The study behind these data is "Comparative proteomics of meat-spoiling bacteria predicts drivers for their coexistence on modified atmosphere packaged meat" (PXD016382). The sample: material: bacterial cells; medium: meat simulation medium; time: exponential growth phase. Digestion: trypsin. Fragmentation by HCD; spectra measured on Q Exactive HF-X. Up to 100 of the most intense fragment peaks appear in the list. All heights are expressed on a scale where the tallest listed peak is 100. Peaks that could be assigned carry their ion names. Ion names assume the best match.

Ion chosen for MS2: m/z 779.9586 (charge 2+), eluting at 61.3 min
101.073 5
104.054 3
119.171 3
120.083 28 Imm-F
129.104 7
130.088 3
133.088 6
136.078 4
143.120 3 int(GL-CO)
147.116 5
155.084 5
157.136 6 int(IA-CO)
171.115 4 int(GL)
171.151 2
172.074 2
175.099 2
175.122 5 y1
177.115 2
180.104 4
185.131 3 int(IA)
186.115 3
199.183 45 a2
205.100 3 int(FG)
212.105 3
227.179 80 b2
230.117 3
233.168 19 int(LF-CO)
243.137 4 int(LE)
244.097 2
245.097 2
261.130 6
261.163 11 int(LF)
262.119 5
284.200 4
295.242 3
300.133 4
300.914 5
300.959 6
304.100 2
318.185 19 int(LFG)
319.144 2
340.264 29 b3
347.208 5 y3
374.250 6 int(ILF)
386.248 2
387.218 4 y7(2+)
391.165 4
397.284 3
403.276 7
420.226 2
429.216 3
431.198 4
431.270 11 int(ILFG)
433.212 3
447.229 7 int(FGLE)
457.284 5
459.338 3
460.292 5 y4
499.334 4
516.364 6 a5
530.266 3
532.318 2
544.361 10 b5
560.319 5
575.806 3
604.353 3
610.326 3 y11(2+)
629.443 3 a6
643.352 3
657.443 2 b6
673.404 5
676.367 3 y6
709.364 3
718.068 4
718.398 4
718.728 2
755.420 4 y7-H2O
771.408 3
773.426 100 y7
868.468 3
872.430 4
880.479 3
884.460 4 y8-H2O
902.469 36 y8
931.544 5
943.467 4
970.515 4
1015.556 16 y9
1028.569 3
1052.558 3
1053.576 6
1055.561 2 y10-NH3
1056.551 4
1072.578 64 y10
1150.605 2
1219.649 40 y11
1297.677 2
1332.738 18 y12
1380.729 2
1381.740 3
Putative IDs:
1) LILFGLEPSEIATR - near certain, 99%
PTMs: none; Monoisotopic mass: 1557.8766 Da; Bonds covered: 10 of 13; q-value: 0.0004; Measured neutral mass: 1557.903 Da